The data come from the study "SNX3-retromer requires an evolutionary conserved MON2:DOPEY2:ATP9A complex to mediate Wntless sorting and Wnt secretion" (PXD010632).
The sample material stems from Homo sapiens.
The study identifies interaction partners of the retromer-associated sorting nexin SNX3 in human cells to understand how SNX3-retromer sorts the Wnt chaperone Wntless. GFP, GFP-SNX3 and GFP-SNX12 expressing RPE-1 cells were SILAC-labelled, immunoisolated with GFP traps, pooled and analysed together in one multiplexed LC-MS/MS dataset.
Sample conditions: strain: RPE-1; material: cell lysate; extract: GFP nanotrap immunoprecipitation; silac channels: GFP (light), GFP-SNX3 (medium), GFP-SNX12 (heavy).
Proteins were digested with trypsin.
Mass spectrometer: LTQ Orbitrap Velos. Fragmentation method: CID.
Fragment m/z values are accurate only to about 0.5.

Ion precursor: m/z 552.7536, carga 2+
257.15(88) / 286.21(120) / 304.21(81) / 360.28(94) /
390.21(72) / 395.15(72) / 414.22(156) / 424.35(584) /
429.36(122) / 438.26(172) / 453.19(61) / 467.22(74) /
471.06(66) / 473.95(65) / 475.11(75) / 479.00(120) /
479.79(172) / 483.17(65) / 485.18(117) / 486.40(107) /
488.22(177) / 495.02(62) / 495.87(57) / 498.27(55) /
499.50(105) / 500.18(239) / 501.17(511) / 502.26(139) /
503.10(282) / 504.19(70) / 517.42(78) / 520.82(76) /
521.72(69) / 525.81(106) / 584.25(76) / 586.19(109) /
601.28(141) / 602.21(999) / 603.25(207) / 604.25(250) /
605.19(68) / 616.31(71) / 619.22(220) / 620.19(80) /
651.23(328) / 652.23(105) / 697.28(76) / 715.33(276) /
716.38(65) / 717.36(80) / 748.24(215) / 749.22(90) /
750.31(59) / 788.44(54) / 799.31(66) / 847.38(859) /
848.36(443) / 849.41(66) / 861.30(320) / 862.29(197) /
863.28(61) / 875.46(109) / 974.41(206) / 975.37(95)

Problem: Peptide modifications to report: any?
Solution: Yes - carbamidomethylation on C4 and a heavy SILAC label on R10.

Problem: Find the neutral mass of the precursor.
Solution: Result 1103.493 Da; calc: (m/z − 1.00728) × 2.

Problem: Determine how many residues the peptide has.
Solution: Residues: 10.

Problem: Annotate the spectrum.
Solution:
- 286.21: y2
- 414.22: y3
- 438.26: y7++
- 475.11: a5
- 483.17: y4-H2O
- 485.18: b5-H2O
- 501.17: y4
- 502.26: y4 isotope
- 503.10: b5
- 504.19: b5 isotope
- 584.25: y5-H2O
- 586.19: b6-H2O
- 602.21: y5
- 603.25: y5 isotope
- 604.25: b6
- 605.19: b6 isotope
- 697.28: y6-H2O
- 715.33: y6
- 716.38: y6 isotope
- 875.46: y7

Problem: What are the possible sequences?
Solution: GGDC[Carbamidomethyl]LTSQTR[Label:13C(6)15N(4)]
Est. probability: 99%

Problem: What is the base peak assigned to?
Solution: You are looking at y5 at m/z 602.21, which corresponds to the last 5 residues (TSQTR), charge 1+.

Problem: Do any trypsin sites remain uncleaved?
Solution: No site was missed.